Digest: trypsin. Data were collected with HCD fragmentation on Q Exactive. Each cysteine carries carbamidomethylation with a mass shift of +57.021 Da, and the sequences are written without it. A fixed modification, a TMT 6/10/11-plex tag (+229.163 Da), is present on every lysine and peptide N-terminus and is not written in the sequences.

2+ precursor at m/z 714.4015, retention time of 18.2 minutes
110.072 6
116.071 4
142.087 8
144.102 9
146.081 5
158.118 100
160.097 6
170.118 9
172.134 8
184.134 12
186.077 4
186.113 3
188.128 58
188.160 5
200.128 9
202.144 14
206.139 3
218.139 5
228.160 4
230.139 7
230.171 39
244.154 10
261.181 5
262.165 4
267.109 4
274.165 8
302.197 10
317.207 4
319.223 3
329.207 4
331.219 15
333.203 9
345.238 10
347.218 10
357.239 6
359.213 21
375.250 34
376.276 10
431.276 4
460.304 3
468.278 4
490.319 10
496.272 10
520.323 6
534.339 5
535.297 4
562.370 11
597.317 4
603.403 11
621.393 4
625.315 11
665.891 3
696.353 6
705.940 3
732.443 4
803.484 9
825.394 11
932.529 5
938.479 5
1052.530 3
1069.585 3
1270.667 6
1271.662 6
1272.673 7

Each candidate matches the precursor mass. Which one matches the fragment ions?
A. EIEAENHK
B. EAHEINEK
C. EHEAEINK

It is C, EHEAEINK.

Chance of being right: 99%
Fragment assignments: 110.072 [Imm-H], 230.171 [tag ion], 331.219 [a1+], 359.213 [b1+], 376.276 [y1+], 468.278 [a2+], 490.319 [y2+], 496.272 [b2+], 535.297 [y7++], 597.317 [a3+], 603.403 [y3+], 625.315 [b3+], 696.353 [b4+], 732.443 [y4+], 803.484 [y5+], 825.394 [b5+], 932.529 [y6+], 938.479 [b6+], 1052.530 [b7+], 1069.585 [y7+]